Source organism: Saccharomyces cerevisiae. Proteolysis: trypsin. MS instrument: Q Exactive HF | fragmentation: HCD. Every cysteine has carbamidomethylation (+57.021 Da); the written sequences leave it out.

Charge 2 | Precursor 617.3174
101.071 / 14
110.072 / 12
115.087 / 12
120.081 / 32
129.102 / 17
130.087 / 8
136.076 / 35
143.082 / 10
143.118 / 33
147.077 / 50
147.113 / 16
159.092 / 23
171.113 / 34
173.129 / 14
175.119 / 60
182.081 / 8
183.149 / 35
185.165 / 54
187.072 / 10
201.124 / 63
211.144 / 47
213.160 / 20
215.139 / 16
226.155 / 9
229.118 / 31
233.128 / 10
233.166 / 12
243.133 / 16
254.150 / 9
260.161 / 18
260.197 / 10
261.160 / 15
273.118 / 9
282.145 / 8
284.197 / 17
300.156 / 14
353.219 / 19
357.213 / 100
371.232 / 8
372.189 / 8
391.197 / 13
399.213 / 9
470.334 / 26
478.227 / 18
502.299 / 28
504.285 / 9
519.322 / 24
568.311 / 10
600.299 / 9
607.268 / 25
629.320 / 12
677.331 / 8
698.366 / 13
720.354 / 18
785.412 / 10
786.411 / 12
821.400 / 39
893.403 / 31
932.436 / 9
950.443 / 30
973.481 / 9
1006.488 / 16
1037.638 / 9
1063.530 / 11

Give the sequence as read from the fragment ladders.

The precursor m/z of 617.3174 at charge 2+ translates to a neutral mass of 1232.620 Da.

y series read C-terminus first; origin at water plus a proton (19.018):
y1 175.119: +156.101 = R
y3 391.197: +216.078 = a mass that would fit D + T, or E + S
y4 478.227: +87.030 = S
y5 607.268: +129.041 = E
y6 720.354: +113.086 = L/I
y7 821.400: +101.046 = T
y8 950.443: +129.043 = E
y9 1063.530: +113.087 = L/I
Going from the last y ion to the whole peptide (MH+): 170.10 = a mass that would fit A + V, or G + L/I

The b ions, taken from the N-terminus, build up from a proton (1.007):
b2 171.113: +170.106 = a mass that would fit A + V, or G + L/I
b3 284.197: +113.084 = L/I

That gives {170.106}LETLES{216.078}R; these steps do not settle the rest. L = Leu or Ile.

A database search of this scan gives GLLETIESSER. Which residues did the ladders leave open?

170.106 = GL (calculated 170.106)
216.078 = SE (calculated 216.075)
The whole peptide comes to 1232.625 Da, against 1232.620 measured.

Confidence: firm, 99%
Labelled peaks: 175.12: y1+, 821.40: y7+, 171.11: b2+, 143.12: a2+, 950.44: y8+, 607.27: y5+, 720.35: y6+, 478.23: y4+, 284.20: b3+, 391.20: y3+, 1063.53: y9+, 932.44: y8-H2O+